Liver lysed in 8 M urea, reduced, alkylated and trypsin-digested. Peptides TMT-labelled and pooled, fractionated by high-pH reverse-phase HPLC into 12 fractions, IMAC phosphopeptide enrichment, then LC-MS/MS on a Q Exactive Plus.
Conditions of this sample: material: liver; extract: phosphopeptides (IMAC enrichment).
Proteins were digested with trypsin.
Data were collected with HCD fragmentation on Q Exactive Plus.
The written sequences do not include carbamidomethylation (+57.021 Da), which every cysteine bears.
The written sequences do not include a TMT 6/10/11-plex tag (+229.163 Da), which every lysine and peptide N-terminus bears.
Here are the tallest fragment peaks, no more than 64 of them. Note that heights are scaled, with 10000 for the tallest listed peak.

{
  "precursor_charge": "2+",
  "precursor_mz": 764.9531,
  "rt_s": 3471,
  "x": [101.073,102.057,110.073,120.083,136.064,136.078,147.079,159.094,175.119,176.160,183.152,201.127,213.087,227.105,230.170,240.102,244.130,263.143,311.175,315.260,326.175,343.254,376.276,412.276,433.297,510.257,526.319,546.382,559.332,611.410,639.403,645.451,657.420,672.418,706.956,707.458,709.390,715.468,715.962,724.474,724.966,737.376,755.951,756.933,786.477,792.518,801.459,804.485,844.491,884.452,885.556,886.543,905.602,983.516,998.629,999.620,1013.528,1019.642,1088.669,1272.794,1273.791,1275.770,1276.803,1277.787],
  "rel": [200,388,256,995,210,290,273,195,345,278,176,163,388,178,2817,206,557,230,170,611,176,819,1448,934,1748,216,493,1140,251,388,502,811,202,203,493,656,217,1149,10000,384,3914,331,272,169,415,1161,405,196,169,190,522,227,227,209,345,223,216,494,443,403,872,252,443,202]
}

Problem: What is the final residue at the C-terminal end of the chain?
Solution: Lysine (K)

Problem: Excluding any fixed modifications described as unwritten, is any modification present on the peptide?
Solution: Yes, record phosphorylation on S2.

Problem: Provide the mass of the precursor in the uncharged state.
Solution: 1527.892 Da [(m/z − 1.00728) × 2].

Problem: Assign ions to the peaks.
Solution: 120.083 = F immonium; 230.170 = cleaved tag; 315.260 = a1; 343.254 = b1; 376.276 = y1; 412.276 = b2-H3PO4; 433.297 = y2; 510.257 = b2; 526.319 = b3-H3PO4; 546.382 = y3; 639.403 = b4-H3PO4; 645.451 = y4; 709.390 = a4; 715.962 = precursor-H3PO4 2+; 737.376 = b4; 786.477 = b5-H3PO4; 792.518 = y5; 884.452 = b5; 905.602 = y6; 983.516 = b6; 998.629 = b7-H3PO4; 1019.642 = y7; 1088.669 = y8-H3PO4

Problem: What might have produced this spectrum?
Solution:
1. LS(ph)NIFVIGK, 0.99

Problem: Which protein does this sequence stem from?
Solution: Small ribosomal subunit protein eS4 (Rps4x, P62702), residues 222 to 230 (shared; other genes: 1).